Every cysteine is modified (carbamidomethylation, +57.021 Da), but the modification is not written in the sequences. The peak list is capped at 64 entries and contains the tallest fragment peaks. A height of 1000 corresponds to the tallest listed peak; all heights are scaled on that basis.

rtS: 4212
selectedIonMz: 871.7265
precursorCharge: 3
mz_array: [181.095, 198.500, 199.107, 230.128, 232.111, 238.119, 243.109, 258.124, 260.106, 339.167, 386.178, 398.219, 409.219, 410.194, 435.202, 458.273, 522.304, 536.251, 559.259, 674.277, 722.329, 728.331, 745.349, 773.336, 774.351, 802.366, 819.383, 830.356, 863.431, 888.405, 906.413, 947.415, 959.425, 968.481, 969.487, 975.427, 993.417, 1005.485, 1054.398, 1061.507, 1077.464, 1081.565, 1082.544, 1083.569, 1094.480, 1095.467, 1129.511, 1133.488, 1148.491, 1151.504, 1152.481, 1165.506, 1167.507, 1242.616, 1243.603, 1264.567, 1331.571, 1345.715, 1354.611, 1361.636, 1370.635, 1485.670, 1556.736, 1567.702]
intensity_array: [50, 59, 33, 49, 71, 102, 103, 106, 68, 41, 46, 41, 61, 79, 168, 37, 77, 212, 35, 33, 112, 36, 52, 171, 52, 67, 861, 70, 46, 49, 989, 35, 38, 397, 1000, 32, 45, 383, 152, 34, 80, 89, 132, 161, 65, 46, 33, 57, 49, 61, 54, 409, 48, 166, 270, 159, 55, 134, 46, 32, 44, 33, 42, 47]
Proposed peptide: WAQCGGIGYTGPTVCVSPWTCQK 99%
Precursor mass error: -1.3 ppm
Matched intensity: 55%
Bonds covered: 15 of 22
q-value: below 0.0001
Assigned peaks:
| m/z | ion |
|---|---|
| 435.20 | y3 |
| 536.25 | y4 |
| 722.33 | y5 |
| 819.38 | y6 |
| 410.19 | y6++ |
| 906.41 | y7 |
| 1005.49 | y8 |
| 1165.51 | y9 |
| 1264.57 | y10 |
| 258.12 | b2 |
| 386.18 | b3 |
| 773.34 | b7 |
| 830.36 | b8 |
| 993.42 | b9 |
| 1094.48 | b10 |
| 1151.50 | b11 |
| 802.37 | y6-NH3 |
| 888.41 | y7-H2O |
| 1148.49 | y9-NH3 |
| 975.43 | b9-H2O |
| 1077.46 | b10-NH3 |
| 1133.49 | b11-H2O |
| 1331.57 | b13-H2O |
| 230.13 | a2 |
| 745.35 | a7 |
| 181.10 | int. PT-H2O |
| 199.11 | int. PT |
| 232.11 | int. VC-CO |
| 260.11 | int. VC |
Looks chimeric with: WANQCLPFSDIYAR (2+), giving y3 409.22, y4 522.30, y8 968.48, y9 1081.57

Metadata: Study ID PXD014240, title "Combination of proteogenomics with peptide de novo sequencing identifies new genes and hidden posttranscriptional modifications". Sampled organism(s): Sordaria macrospora. Sample conditions: strain: R19027 (wild type); genotype: wild type; genome: PRJNA391581; material: mycelium; time: 7 days; medium: BMM liquid medium; method: trypsin digestion, pH 8. The proteins underwent trypsin digestion.